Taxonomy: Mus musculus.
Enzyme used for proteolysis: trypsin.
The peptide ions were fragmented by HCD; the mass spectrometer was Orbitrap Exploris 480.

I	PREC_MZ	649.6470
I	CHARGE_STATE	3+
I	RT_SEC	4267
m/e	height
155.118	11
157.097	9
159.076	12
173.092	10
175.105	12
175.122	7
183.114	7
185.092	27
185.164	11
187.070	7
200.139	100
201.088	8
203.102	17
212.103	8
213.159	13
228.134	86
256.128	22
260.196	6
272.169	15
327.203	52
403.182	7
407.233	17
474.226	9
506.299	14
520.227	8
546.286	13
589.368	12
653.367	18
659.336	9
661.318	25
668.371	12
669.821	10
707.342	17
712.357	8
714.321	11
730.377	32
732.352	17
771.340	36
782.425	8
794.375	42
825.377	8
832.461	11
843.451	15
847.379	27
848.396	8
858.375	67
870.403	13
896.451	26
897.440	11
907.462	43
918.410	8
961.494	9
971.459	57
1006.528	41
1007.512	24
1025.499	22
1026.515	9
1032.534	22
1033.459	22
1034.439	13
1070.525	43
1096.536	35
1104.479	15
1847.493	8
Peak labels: y1 (175.122), y4 (546.286), y5 (661.318), y6 (732.352), y7 (847.379), y8 (918.410), y9 (1033.459), y10 (1104.479), b2 (200.139), b7 (659.336), b8 (730.377), b9 (843.451), b2-NH3 (183.114), b8-H2O (712.357)
Leading candidate: KAEATASALADADADLEER - 98%
Mods: none | Molecular formula: C79H131N23O34 | Monoisotopic mass: 1945.9229 Da | Precursor error: -1.9 ppm | Explained intensity: 23% | Bond coverage: 11 of 18 | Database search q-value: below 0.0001 | Source protein: Charged multivesicular body protein 2a (Chmp2a, Q9DB34) | Taxon: Mus musculus | Precursor neutral mass: 1945.919 Da
Further peaks fit a co-eluting peptide: TTAENEFVM[+15.9949]LK [z=2] - b2 (203.102), y2 (260.196), b4 (403.182), y3 (407.233), y4 (506.299), y5 (653.367), y7 (896.451), y8 (1025.499), y9 (1096.536)